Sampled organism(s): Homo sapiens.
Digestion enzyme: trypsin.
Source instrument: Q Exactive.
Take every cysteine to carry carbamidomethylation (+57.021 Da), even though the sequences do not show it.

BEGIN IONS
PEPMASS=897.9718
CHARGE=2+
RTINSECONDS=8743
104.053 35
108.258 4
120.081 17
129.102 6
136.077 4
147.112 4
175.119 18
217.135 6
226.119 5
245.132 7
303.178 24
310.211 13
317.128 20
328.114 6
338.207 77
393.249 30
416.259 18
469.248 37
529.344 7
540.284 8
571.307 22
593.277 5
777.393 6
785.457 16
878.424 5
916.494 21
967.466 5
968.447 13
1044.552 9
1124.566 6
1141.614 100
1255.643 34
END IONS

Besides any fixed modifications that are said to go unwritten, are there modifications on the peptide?
Yes. Modification list: cyclisation to pyroglutamate on the N-terminus.

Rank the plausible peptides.
(-17.03)-QLIMANPQMQQLIQR
Match probability: 99%
Could also be: none

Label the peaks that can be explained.
m/z 104.053: M immonium
m/z 175.119: y1
m/z 217.135: internal IM-CO
m/z 226.119: internal PQ
m/z 245.132: internal IM
m/z 303.178: y2
m/z 310.211: a3
m/z 317.128: internal MAN
m/z 338.207: b3
m/z 416.259: y3
m/z 469.248: b4
m/z 529.344: y4
m/z 540.284: b5
m/z 571.307: y9++
m/z 777.393: y13-NH3++
m/z 785.457: y6
m/z 916.494: y7
m/z 1044.552: y8
m/z 1124.566: y9-NH3
m/z 1141.614: y9
m/z 1255.643: y10

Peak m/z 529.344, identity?
The peak at m/z 529.344 is y4: the last 4 residues (LIQR), charge 1+.

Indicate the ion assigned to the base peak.
It is y9 at m/z 1141.614: the last 9 residues (PQMQQLIQR), charge 1+.